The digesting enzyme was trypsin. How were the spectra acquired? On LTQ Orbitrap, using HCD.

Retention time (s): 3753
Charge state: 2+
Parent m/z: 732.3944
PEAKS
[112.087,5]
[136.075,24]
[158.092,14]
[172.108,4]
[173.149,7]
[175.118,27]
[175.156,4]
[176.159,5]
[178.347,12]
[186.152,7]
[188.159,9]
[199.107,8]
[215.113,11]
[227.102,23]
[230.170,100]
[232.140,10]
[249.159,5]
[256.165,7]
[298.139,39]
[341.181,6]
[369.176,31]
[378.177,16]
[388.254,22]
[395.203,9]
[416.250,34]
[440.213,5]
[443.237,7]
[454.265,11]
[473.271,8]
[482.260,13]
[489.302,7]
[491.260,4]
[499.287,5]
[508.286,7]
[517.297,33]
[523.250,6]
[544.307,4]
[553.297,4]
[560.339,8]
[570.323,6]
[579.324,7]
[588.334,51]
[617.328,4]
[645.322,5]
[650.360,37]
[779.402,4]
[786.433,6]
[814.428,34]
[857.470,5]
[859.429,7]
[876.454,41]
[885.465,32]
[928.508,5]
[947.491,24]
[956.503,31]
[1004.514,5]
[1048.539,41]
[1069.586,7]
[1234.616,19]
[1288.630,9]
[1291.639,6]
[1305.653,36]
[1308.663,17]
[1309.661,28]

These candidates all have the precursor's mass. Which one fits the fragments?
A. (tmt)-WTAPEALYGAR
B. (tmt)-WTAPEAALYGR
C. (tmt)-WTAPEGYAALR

(tmt)-WTAPEAALYGR, listed as B.

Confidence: 99%
Peak labels: 175.118 y1+, 232.140 y2+, 395.203 y3+, 508.286 y4+, 579.324 y5+, 650.360 y6+, 779.402 y7+, 876.454 y8+, 947.491 y9+, 1048.539 y10+, 416.250 b1+, 517.297 b2+, 588.334 b3+, 814.428 b5+, 885.465 b6+, 956.503 b7+, 1069.586 b8+, 158.092 y1-NH3+, 215.113 y2-NH3+, 378.177 y3-NH3+, 491.260 y4-NH3+, 859.429 y8-NH3+, 499.287 b2-H2O+, 570.323 b3-H2O+, 388.254 a1+, 489.302 a2+, 560.339 a3+, 786.433 a5+, 857.470 a6+, 928.508 a7+, 199.107 int. PE-CO, 227.102 int. PE, 256.165 int. AAL, 298.139 int. APE, 369.176 int. APEA, 482.260 int. PEAAL, 645.322 int. PEAALY, 112.087 imm(R-NH3), 136.075 imm(Y), 230.170 cleaved tag